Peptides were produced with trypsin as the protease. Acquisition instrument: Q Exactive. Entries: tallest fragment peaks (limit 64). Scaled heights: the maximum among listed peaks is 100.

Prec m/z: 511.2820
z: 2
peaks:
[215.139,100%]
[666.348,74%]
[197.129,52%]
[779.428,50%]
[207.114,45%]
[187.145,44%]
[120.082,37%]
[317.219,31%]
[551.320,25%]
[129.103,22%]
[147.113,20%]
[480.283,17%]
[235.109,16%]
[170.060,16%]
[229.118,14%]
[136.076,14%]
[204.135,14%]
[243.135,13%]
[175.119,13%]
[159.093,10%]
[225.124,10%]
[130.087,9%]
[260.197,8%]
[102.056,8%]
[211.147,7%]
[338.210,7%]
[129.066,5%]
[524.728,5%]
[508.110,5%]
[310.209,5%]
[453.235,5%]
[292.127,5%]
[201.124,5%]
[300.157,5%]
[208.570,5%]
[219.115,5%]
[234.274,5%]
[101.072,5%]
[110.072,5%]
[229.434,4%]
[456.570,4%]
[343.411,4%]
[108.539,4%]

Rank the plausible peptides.
ELLDAYGLK
Probability: 0.99

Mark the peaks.
102.06 a1, 129.10 y1-H2O, 130.09 y1-NH3, 136.08 immonium Y, 147.11 y1, 201.12 internal-LD-CO, 207.11 internal-AY-CO, 215.14 a2, 225.12 b2-H2O, 229.12 internal-LD, 235.11 internal-AY, 243.14 b2, 260.20 y2, 300.16 internal-LDA, 317.22 y3, 338.21 b3-H2O, 453.24 b4-H2O, 480.28 y4, 551.32 y5, 666.35 y6, 779.43 y7

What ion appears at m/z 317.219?
Peak m/z 317.219 -> y3: the last 3 residues (GLK), charge 1+.

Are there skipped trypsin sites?
There are none.